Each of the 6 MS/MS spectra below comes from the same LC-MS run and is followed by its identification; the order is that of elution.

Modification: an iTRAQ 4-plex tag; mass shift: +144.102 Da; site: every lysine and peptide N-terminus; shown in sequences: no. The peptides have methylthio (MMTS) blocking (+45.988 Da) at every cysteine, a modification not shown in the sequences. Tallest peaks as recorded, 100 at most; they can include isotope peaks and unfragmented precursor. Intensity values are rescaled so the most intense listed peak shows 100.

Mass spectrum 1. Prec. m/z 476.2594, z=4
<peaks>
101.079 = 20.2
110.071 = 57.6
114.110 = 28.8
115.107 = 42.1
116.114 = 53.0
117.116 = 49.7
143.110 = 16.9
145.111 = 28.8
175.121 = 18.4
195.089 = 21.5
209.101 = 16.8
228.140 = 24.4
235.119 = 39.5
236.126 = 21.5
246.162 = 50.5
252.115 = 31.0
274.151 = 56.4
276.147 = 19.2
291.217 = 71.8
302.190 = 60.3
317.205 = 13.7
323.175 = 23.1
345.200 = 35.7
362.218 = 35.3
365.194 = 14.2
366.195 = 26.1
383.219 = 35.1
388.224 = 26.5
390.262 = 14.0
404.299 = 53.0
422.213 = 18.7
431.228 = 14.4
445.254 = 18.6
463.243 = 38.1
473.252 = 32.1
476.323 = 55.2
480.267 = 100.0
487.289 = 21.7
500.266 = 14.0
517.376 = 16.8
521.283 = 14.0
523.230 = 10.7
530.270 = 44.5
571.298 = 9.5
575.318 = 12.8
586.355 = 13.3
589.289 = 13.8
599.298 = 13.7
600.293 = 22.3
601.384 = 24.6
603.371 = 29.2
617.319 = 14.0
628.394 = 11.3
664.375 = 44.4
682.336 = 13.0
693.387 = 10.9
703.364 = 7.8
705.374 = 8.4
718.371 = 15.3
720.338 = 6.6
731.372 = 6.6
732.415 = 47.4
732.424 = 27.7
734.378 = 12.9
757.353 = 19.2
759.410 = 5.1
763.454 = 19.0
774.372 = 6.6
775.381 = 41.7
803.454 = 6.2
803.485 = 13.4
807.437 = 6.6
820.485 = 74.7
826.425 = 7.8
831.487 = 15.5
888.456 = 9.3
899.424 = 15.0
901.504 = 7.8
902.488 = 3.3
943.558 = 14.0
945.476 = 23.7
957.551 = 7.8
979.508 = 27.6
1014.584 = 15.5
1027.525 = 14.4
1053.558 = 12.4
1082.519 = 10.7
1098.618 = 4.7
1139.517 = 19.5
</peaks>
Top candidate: EAQGSTGIGHGVALPHAR
Match confidence: 99%
Annotation: 110.071 [Imm-H], 114.110 [reporter ion], 115.107 [reporter ion], 116.114 [reporter ion], 117.116 [reporter ion], 145.111 [intact tag], 175.121 [y1], 246.162 [a1], 274.151 [b1], 365.194 [GIGH internal], 366.195 [y3-NH3], 383.219 [y3], 445.254 [a3], 463.243 [y4-NH3], 473.252 [b3], 480.267 [y4], 530.270 [b4], 599.298 [b5-H2O], 703.364 [b14-NH3++], 757.353 [b7-H2O], 763.454 [y7], 775.381 [b7], 803.454 [y8-NH3], 820.485 [y8], 888.456 [b8], 945.476 [b9], 957.551 [y9], 1082.519 [b10]

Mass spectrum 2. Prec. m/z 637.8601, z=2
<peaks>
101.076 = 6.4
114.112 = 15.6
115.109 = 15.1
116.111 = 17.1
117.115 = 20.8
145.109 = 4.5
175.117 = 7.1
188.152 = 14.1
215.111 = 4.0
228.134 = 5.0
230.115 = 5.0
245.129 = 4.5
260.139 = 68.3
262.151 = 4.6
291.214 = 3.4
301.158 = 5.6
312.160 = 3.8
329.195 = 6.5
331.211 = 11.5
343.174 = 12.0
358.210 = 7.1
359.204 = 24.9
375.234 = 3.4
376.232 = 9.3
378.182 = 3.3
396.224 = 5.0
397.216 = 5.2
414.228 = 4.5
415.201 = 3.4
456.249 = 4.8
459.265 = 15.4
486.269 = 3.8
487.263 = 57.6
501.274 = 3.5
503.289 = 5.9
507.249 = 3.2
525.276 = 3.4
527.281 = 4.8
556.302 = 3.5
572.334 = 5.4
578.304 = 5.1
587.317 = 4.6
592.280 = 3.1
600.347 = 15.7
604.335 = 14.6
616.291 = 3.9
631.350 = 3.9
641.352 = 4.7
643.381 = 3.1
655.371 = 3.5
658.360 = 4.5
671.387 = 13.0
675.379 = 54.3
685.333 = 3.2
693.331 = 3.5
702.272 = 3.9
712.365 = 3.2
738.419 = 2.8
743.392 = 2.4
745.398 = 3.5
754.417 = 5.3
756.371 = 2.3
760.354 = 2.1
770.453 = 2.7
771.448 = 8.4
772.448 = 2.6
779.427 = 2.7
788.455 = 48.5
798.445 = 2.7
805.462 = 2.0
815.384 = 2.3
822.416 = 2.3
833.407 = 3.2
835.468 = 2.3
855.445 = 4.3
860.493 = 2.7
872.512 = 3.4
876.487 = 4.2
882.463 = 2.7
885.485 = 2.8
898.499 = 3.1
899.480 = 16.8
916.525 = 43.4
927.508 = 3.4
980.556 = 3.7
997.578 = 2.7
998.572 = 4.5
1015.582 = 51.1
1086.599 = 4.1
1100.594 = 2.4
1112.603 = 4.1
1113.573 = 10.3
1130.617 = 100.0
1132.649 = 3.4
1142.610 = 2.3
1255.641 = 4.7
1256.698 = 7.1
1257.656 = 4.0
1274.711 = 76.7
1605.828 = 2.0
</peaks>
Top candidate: DVQIATQLSR
Match confidence: 99%
Annotation: 114.112 [reporter ion], 115.109 [reporter ion], 116.111 [reporter ion], 117.115 [reporter ion], 145.109 [intact tag], 175.117 [y1], 228.134 [VQ internal], 230.115 [TQ internal], 245.129 [y2-NH3], 260.139 [b1], 262.151 [y2], 331.211 [a2], 358.210 [y3-NH3], 359.204 [b2], 375.234 [y3], 459.265 [a3], 486.269 [y4-NH3], 487.263 [b3], 503.289 [y4], 587.317 [y5-NH3], 600.347 [b4], 604.335 [y5], 658.360 [y6-NH3], 671.387 [b5], 675.379 [y6], 754.417 [b6-H2O], 770.453 [y7-H2O], 771.448 [y7-NH3], 772.448 [y7-NH3 M+1], 788.455 [y7], 882.463 [b7-H2O], 898.499 [y8-H2O], 899.480 [y8-NH3], 916.525 [y8], 997.578 [y9-H2O], 998.572 [y9-NH3], 1015.582 [y9], 1100.594 [b9], 1274.711 [prec]

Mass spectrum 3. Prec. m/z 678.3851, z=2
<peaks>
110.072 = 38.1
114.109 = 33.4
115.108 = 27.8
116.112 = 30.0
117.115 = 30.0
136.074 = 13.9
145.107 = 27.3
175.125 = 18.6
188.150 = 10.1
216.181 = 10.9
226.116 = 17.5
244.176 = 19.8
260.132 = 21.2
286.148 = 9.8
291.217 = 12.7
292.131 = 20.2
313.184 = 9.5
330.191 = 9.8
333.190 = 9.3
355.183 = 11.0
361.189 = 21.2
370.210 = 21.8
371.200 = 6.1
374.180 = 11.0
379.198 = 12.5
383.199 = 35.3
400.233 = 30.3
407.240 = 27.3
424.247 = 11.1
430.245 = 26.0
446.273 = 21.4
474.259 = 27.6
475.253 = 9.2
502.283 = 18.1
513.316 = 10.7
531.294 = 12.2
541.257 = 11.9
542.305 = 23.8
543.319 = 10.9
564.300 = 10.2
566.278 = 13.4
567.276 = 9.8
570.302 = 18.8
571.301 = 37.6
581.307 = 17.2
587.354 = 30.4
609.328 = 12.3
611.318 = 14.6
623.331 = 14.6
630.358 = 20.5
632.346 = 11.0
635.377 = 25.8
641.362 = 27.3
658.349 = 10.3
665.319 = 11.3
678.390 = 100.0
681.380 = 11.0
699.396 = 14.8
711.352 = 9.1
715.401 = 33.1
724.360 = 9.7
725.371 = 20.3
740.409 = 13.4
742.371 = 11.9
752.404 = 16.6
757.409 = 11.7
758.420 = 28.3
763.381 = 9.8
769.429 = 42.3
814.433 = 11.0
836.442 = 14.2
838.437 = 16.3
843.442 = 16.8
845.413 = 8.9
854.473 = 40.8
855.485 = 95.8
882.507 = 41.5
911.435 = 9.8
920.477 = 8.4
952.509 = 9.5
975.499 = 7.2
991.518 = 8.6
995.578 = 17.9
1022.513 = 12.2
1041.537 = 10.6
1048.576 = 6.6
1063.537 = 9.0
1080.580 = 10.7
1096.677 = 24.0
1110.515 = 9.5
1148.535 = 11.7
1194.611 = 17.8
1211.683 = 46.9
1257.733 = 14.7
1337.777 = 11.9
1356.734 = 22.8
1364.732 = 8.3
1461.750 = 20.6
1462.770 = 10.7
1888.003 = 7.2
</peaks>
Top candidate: DTLLQQIPAGR
Match confidence: 99%
Annotation: 114.109 [reporter ion], 115.108 [reporter ion], 116.112 [reporter ion], 117.115 [reporter ion], 145.107 [intact tag], 226.116 [PAG internal], 260.132 [b1], 286.148 [y3-NH3], 333.190 [a2], 361.189 [b2], 383.199 [y4-NH3], 400.233 [y4], 446.273 [a3], 474.259 [b3], 513.316 [y5], 587.354 [b4], 641.362 [y6], 678.390 [prec++], 715.401 [b5], 752.404 [y7-NH3], 769.429 [y7], 882.507 [y8], 995.578 [y9]

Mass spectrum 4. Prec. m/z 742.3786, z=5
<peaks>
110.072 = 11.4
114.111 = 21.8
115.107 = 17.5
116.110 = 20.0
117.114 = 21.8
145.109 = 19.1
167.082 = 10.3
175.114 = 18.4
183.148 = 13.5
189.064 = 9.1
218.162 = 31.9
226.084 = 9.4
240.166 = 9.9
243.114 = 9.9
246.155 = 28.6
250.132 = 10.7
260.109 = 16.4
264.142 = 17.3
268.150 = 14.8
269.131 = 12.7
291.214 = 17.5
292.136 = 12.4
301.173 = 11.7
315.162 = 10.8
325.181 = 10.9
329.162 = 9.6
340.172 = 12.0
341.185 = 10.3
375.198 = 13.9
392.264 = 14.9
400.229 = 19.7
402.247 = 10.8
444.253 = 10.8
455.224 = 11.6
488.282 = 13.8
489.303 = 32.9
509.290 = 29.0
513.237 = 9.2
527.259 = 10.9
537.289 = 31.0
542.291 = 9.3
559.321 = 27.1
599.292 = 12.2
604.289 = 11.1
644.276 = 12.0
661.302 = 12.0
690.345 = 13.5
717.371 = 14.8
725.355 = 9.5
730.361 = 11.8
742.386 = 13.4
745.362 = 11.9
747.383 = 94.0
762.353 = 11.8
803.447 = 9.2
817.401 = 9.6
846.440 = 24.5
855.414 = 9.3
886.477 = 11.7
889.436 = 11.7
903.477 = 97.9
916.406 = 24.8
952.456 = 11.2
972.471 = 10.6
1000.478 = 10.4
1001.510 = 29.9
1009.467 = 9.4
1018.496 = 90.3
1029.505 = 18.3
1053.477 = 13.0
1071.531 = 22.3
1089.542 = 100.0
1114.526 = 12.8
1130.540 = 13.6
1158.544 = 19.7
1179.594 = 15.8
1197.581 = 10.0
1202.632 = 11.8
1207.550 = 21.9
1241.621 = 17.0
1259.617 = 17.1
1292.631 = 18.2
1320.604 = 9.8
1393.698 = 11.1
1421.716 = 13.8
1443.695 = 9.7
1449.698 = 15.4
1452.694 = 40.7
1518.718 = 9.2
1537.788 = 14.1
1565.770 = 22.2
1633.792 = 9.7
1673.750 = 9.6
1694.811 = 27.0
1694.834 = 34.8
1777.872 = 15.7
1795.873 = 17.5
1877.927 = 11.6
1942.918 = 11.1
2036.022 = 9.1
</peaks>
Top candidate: TPGHPEYRDTPGIETTTGPLGQGLANGVGMALAER
Match confidence: 90%
Annotation: 110.072 [Imm-H], 114.111 [reporter ion], 115.107 [reporter ion], 116.110 [reporter ion], 117.114 [reporter ion], 145.109 [intact tag], 218.162 [a1], 246.155 [b1], 375.198 [y3], 400.229 [b3], 488.282 [y4], 537.289 [b4], 542.291 [y5-NH3], 559.321 [y5], 599.292 [b9++], 730.361 [y7-NH3], 745.362 [b6-H2O], 747.383 [y7], 817.401 [b22+++], 846.440 [y8], 889.436 [b15-H2O++], 903.477 [y9], 1000.478 [y10-NH3], 1071.531 [y11-NH3], 1197.581 [b9], 1241.621 [y13-NH3], 1452.694 [b12], 1537.788 [y30++], 1565.770 [b13], 1694.834 [b14], 1777.872 [b15-H2O], 1795.873 [b15]

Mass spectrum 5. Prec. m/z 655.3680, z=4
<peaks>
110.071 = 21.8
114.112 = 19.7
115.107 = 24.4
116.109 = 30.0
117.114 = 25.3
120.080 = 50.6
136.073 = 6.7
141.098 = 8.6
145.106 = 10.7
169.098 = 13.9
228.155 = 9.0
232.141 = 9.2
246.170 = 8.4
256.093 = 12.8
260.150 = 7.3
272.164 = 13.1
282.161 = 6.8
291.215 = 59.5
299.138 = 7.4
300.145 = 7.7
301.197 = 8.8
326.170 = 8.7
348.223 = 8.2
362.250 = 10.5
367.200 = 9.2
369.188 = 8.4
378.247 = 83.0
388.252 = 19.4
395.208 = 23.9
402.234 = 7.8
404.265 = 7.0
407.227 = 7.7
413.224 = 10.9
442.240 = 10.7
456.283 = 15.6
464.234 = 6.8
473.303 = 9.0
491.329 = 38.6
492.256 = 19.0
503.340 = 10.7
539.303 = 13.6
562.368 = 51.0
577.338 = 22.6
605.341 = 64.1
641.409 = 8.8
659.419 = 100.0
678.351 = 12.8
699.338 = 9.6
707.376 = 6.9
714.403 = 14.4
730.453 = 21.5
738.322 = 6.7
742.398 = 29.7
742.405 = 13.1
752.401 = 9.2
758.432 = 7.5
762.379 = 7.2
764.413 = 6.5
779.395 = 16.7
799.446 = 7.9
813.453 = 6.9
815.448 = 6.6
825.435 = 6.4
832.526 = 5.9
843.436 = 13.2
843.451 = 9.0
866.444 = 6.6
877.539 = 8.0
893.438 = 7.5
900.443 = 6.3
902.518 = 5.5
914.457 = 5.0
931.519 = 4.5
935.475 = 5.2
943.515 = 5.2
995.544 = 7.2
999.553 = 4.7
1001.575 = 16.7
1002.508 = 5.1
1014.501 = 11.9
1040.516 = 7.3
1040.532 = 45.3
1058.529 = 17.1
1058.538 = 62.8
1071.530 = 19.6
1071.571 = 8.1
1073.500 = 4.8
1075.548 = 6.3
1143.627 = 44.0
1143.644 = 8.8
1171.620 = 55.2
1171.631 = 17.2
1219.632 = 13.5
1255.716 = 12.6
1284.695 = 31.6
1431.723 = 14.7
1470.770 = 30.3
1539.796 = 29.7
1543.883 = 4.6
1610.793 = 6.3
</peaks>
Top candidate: SYPIHTGTGILADSALFAPALSK
Match confidence: 99%
Annotation: 110.071 [Imm-H], 114.112 [reporter ion], 115.107 [reporter ion], 116.109 [reporter ion], 117.114 [reporter ion], 120.080 [Imm-F], 136.073 [Imm-Y], 169.098 [AP internal], 232.141 [b1], 246.170 [y3++], 291.215 [y1], 378.247 [y2], 395.208 [b2], 413.224 [b6-H2O++], 491.329 [y3], 492.256 [b3], 562.368 [y4], 605.341 [b4], 641.409 [y5-H2O], 659.419 [y5], 714.403 [a5], 730.453 [y6], 742.398 [b5], 779.395 [b14++], 815.448 [a6], 825.435 [b6-H2O], 843.451 [b6], 877.539 [y7], 1040.532 [b9-H2O], 1058.538 [b9], 1143.627 [a10], 1171.620 [b10], 1284.695 [b11], 1470.770 [b13], 1539.796 [b14-H2O], 1543.883 [y14-NH3]

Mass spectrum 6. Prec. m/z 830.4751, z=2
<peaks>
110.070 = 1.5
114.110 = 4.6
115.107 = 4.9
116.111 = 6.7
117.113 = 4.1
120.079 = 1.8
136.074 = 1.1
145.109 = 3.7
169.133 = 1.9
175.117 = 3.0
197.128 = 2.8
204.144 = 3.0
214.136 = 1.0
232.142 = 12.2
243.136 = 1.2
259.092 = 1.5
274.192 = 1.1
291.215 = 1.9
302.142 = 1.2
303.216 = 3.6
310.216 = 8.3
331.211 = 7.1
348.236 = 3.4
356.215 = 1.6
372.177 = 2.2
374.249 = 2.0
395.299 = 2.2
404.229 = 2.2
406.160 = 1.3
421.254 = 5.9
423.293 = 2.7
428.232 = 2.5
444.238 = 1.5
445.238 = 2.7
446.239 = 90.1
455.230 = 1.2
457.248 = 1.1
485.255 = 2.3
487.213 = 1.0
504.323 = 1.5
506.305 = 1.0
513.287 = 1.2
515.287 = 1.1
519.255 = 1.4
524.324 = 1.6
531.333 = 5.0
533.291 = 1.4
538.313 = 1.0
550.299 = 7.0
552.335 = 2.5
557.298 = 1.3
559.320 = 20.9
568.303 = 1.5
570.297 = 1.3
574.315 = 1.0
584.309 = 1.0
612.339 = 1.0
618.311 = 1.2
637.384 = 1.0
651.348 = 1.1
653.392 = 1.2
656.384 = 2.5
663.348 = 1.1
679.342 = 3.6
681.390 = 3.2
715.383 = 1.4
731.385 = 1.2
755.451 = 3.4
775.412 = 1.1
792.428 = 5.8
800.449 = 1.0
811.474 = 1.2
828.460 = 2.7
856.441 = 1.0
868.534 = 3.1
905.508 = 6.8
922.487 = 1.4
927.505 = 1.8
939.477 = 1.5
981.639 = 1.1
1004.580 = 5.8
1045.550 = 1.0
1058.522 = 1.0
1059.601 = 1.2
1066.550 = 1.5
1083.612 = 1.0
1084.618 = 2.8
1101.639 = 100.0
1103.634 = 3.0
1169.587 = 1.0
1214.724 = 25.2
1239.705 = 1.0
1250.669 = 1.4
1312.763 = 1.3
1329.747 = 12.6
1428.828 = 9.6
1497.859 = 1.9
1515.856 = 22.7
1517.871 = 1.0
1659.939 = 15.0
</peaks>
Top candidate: SVDIPVLIEEFVR
Match confidence: 99%
Annotation: 114.110 [reporter ion], 115.107 [reporter ion], 116.111 [reporter ion], 117.113 [reporter ion], 120.079 [Imm-F], 145.109 [intact tag], 169.133 [PV-CO internal], 175.117 [y1], 197.128 [PV internal], 204.144 [a1], 232.142 [b1], 243.136 [IE internal], 259.092 [EE internal], 274.192 [y2], 303.216 [a2], 310.216 [IPV internal], 331.211 [b2], 372.177 [IEE internal], 404.229 [y3-NH3], 406.160 [EEF internal], 421.254 [y3], 428.232 [b3-H2O], 446.239 [b3], 550.299 [y4], 559.320 [b4], 656.384 [b5], 679.342 [y5], 755.451 [b6], 775.412 [y6-NH3], 792.428 [y6], 868.534 [b7], 905.508 [y7], 1004.580 [y8], 1083.612 [y9-H2O], 1084.618 [y9-NH3], 1101.639 [y9], 1214.724 [y10], 1239.705 [b10], 1329.747 [y11], 1428.828 [y12]

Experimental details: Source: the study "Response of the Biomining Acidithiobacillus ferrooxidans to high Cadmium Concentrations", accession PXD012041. Sample from Acidithiobacillus ferrooxidans ATCC 53993. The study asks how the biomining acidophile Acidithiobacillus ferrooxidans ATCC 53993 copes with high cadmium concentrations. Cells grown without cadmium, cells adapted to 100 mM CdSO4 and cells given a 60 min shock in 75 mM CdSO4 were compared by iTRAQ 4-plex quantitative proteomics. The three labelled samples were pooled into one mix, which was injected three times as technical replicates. The digestion used trypsin. Acquisition was done on TripleTOF 5600.